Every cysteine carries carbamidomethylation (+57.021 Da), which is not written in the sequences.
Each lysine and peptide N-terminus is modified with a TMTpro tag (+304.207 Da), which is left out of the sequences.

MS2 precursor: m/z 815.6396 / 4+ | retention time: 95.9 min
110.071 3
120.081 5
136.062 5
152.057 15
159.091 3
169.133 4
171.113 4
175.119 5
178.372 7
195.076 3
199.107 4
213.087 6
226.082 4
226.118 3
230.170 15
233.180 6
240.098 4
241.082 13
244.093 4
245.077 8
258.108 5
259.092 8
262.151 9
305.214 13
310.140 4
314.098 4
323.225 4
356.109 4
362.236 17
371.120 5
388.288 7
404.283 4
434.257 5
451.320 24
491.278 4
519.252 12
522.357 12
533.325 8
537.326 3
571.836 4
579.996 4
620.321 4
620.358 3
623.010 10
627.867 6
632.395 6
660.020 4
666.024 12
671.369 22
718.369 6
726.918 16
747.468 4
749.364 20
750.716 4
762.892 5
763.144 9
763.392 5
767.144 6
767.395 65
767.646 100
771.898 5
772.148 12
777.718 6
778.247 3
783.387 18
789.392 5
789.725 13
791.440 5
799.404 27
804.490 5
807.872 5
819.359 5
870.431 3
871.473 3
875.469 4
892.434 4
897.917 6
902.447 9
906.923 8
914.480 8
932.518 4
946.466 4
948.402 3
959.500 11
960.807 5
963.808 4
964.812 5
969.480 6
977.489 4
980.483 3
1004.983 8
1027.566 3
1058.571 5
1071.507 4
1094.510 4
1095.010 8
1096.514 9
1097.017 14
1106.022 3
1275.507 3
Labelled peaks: cleaved tag at 305.214; b1 at 362.236; y1 at 451.320; b2 at 491.278; y2 at 522.357; b3 at 620.321; y4 at 747.468; b4 at 749.364; y5 at 804.490; b6 at 959.500; y16-98^2 at 980.483; b7 at 1058.571
ID: GEEEPLVGSEDEAVET[Phospho]PTSDGPQAK
Est. probability: 0.55
Could also be: GEEEPLVGS[Phospho]EDEAVETPTSDGPQAK (0.20); GEEEPLVGSEDEAVETPTS[Phospho]DGPQAK (0.10); GEEEPLVGSEDEAVETPT[Phospho]SDGPQAK (0.05)
Positional isomers that this scan does not fully resolve.
Source protein: Leukosialin (Spn, P15702); Residues: 363-387; Measured neutral mass: 3258.529 Da

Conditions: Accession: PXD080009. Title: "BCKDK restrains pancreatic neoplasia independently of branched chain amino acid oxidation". The sample originates from Mus musculus. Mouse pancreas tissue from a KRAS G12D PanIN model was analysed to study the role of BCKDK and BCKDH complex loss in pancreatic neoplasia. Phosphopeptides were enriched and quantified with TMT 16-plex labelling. Experimental condition: material: pancreas tissue; extract: phosphopeptide enrichment (Fe-NTA). The digesting enzyme was trypsin. The instrument in this experiment was Orbitrap Fusion Lumos; ions were fragmented by HCD.